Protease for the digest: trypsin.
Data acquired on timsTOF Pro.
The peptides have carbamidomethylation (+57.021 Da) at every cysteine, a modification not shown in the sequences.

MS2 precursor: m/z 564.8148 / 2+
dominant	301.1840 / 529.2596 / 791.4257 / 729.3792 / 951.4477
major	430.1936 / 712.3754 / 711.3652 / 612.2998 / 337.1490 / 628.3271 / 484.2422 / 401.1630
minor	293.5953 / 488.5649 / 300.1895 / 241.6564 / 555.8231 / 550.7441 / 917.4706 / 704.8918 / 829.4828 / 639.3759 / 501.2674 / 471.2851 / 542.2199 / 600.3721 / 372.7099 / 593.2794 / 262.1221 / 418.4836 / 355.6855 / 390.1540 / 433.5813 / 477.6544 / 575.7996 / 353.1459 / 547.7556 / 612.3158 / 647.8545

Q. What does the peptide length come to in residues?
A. The peptide has 11 residues.

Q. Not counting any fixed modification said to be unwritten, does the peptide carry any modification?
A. Negative.

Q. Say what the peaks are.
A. 301.1840 = y3 | 600.3721 = y6 | 430.1936 = b4 | 529.2596 = b5 | 628.3271 = b6 | 729.3792 = b7 | 711.3652 = b7-H2O | 501.2674 = a5 | 300.1895 = int(VVT)

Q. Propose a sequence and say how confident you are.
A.
1) GDKEVVTVPGK - high